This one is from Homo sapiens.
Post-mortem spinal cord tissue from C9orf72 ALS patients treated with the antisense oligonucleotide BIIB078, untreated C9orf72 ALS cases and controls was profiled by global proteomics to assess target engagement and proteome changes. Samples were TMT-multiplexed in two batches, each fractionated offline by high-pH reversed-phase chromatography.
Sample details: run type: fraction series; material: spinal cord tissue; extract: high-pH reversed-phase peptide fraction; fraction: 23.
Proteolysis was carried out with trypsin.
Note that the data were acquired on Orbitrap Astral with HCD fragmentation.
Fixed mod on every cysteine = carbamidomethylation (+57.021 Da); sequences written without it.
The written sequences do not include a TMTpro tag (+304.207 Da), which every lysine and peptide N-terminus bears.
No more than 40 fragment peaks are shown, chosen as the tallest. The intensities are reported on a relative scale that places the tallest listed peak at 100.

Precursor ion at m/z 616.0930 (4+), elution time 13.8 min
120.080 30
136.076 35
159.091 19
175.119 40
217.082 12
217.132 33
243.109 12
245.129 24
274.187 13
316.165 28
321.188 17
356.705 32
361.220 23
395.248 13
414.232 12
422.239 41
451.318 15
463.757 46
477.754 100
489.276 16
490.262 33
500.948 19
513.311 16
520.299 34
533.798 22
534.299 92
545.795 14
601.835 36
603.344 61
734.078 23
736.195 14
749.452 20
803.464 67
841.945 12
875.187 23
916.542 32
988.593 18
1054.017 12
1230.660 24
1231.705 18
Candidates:
- AHQANQLYPFAISLIESVR - 0.99
Modified residues: only the fixed ones; Chemical formula: C106[13C]7H178N28[15N]2O31; Bond coverage: 13 of 18; Protein: Cytoplasmic dynein 1 heavy chain 1 (DYNC1H1, Q14204); Protein positions: 768-786; Order not shown by the fragments: A1-H2, N5-Q6, P9-A11, S13-L14
Explained peaks:
| m/z | ion |
|---|---|
| 120.08 | F immonium |
| 136.08 | Y immonium |
| 175.12 | y1 |
| 217.08 | internal ES |
| 217.13 | internal PF-CO |
| 243.11 | internal NQ |
| 245.13 | internal PF |
| 274.19 | y2 |
| 316.17 | internal PFA |
| 321.19 | b3 2+ |
| 356.71 | b4 2+ |
| 361.22 | y3 |
| 477.75 | b6 2+ |
| 490.26 | y4 |
| 513.31 | b2 |
| 534.30 | b7 2+ |
| 603.34 | y5 |
| 803.46 | y7 |
| 916.54 | y8 |
| 1230.66 | b8 |
| 1231.71 | y11 |